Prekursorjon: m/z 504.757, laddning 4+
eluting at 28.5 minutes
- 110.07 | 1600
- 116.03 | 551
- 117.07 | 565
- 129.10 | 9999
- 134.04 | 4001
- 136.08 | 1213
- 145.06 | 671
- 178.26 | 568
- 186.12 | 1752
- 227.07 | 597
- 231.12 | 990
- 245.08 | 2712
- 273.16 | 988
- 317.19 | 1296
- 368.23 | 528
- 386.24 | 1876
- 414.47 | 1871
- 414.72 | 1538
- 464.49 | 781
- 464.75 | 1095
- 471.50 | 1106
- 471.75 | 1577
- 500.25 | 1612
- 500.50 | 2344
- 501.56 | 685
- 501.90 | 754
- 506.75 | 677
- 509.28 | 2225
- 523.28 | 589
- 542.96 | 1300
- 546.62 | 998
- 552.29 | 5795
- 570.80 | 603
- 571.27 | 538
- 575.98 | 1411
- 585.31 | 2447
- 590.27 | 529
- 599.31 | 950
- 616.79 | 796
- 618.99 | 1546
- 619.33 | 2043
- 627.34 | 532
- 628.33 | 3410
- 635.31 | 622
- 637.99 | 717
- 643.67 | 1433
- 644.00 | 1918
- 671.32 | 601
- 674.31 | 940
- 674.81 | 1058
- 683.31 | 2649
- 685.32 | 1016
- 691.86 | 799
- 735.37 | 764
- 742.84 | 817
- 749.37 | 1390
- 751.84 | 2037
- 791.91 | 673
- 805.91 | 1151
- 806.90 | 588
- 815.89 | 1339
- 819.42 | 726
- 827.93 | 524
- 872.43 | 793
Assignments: 134.04 (y1 +D), 590.27 (y9²⁺), 683.31 (y10²⁺ +W), 751.84 (y11²⁺ +H), 501.56 (y11³⁺), 815.89 (y12²⁺ +K), 872.43 (y13²⁺ +I), 643.67 (y15³⁺ +GK), 145.06 (b2 +SG), 273.16 (b3 +K), 386.24 (b4 +I), 509.28 (b12³⁺), 827.93 (b13²⁺ +E), 552.29 (b13³⁺), 585.31 (b14³⁺ +V), 628.33 (b15³⁺ +E), 116.03 (y1-H2O), 245.08 (y2-H2O), 674.31 (y10-H2O²⁺), 742.84 (y11-H2O²⁺), 368.23 (b4-H2O), 317.19 (b6-H2O²⁺), 619.33 (b10-NH3²⁺), 819.42 (b13-NH3²⁺), 117.07 (a2), 500.25 (precursor-H2O⁴⁺), 500.50 (precursor-NH3⁴⁺), 186.12 (GK internal), 110.07 (Imm-H), 501.90 (y11³⁺ isotope), 644.00 (y15³⁺ isotope), 674.81 (y10-H2O²⁺ isotope)
Assignment: SGKIKHWNRFRDEVED
Match probability: 99%
Calculated mass: 2014.9973 Da; Matched intensity: 57%; Bond coverage: 11 of 15; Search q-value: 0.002; Organism: Homo sapiens

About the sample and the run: The sample was obtained from Homo sapiens. Recorded for this sample: material: brain tumor tissue; clinical group: medulloblastoma; extract: HLA class II immunoprecipitation (Tü39 and L243). The experiment did not involve protease digestion of the sample. The mass spectrometer used was Orbitrap Fusion Lumos, with HCD as the fragmentation method.